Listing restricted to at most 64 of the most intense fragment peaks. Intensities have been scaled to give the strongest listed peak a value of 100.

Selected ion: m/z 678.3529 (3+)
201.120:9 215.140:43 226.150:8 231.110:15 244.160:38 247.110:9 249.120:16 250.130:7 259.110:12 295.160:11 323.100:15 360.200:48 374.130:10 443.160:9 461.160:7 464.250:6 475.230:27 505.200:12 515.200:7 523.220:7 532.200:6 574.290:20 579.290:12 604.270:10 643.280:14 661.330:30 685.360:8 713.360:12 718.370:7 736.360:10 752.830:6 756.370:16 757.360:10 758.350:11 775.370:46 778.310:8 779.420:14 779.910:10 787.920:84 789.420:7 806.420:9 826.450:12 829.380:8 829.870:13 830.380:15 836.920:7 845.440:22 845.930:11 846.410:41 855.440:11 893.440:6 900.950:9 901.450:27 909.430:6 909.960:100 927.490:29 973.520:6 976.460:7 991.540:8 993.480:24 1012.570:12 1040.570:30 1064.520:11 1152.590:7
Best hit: TIEDLRAQIFANSVDNAR (0.99)
Modified residues: none
Matched intensity: 60%
Bonds covered: 11 of 17
Source protein: Keratin, type I cytoskeletal 18 (Krt18, Q5BJY9)
Location: 125-142
Measured neutral mass: 2032.037 Da
Marked peaks: 215.140 [b2], 360.200 [y3], 464.250 [b8++], 475.230 [y4], 574.290 [y5], 661.330 [y6], 757.360 [y7-H2O], 758.350 [y7-NH3], 775.370 [y7], 779.420 [y14-NH3++], 779.910 [b14++], 787.920 [y14++], 829.380 [y8-NH3], 836.920 [y15-NH3++], 845.440 [y15++], 846.410 [y8], 900.950 [y16-H2O++], 901.450 [y16-NH3++], 909.960 [y16++], 927.490 [b8], 976.460 [y9-NH3], 993.480 [y9], 1040.570 [b9]

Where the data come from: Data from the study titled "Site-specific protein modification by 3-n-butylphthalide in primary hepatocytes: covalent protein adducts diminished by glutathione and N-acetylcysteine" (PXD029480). Sample organism: Rattus norvegicus. The study compares the hepatotoxicity of 3-n-butylphthalide and its major metabolites in primary human and rat hepatocytes, and maps covalent protein adducts formed by the reactive metabolite 3-OH-NBP. It also tests whether glutathione or N-acetylcysteine reduces these adducts. The single deposited run appears to be a control sample from rat hepatocytes. Proteolysis: trypsin. Source instrument: Q Exactive HF-X.